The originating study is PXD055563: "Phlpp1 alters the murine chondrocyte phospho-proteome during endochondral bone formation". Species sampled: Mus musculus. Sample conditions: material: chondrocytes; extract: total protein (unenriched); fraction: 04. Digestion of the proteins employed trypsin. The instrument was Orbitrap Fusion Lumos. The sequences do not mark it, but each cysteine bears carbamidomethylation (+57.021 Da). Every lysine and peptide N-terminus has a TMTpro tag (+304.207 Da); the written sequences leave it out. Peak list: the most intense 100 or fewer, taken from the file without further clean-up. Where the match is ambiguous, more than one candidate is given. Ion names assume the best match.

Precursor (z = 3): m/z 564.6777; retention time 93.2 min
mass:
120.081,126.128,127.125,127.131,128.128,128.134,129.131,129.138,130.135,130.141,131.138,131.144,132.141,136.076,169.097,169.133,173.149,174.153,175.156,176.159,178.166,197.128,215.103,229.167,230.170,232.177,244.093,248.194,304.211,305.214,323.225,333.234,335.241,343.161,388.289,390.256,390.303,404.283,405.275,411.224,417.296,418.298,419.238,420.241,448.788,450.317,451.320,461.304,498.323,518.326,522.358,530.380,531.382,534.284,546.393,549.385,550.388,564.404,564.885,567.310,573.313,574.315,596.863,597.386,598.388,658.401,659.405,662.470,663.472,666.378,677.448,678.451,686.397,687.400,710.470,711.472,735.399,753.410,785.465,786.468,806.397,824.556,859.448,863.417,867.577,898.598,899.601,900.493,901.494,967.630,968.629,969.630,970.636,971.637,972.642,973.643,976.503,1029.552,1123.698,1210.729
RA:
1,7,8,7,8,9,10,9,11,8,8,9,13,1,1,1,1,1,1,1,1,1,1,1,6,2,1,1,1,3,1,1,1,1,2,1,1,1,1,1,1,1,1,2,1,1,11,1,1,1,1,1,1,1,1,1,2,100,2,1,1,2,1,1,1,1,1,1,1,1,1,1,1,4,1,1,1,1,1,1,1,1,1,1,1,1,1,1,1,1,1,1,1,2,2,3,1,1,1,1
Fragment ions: 132.141 reporter, 451.320 y1, 130.135 reporter, 129.131 reporter, 131.144 reporter, 128.134 reporter, 129.138 reporter, 130.141 reporter, 131.138 reporter, 128.128 reporter, 127.125 reporter, 127.131 reporter, 126.128 reporter, 687.400 b4, 305.214 cleaved tag, 550.388 y2, 574.315 b3, 420.241 b1, 659.405 a4, 786.468 b5, 901.494 b6, 663.472 y3, 1029.552 b7, 343.161 VDQ internal
Call: DPGLVDQLVK
ID confidence: 99%
Lower-ranked matches: nothing close
Elemental formula: C64[13C]14H132N14[15N]4O22; Mass error: -0.1 ppm; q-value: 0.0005; From protein: Serine--tRNA ligase, cytoplasmic (Sars1, P26638); Position in protein: 29-38; Organism: Mus musculus; Precursor neutral mass: 1691.011 Da; Stretches of unproven order: P2-G3